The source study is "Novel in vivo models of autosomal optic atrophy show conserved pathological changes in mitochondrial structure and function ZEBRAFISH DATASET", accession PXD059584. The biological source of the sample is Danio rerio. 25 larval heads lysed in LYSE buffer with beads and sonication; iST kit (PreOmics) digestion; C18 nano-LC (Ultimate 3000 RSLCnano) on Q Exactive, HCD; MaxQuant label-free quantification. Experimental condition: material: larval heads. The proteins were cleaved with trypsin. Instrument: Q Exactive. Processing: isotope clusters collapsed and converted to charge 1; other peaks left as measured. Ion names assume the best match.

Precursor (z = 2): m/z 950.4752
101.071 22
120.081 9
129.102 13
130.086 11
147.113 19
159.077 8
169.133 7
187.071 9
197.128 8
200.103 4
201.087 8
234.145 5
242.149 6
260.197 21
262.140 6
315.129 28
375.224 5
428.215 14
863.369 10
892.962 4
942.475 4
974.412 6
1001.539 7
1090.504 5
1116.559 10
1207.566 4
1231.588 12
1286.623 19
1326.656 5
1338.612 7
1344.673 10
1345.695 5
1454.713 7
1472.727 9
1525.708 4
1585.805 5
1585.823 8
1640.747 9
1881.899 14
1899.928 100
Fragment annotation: 147.113 -> y1 +K | 260.197 -> y2 +L | 375.224 -> y3 +D | 1001.539 -> y9 | 1116.559 -> y10 +D | 1231.588 -> y11 +D | 1344.673 -> y12 +L | 1472.727 -> y13 +Q | 1585.823 -> y14 +L | 892.962 -> y16++ +AQ | 187.071 -> b2 +DA | 315.129 -> b3 +Q | 428.215 -> b4 +L | 1525.708 -> b14 | 1640.747 -> b15 +D | 129.102 -> y1-H2O | 130.086 -> y1-NH3 | 1326.656 -> y12-H2O | 1454.713 -> y13-H2O | 159.077 -> a2 | 1899.928 -> prec | 200.103 -> int(AQ) | 242.149 -> int(QL) | 101.071 -> imm(Q)
Plausible peptides:
  DAQLQLDDALRGNDDLK, 0.99
Chemical formula: C78H130N24O31 | Intensity explained: 74% | Neutral mass: 1898.936 Da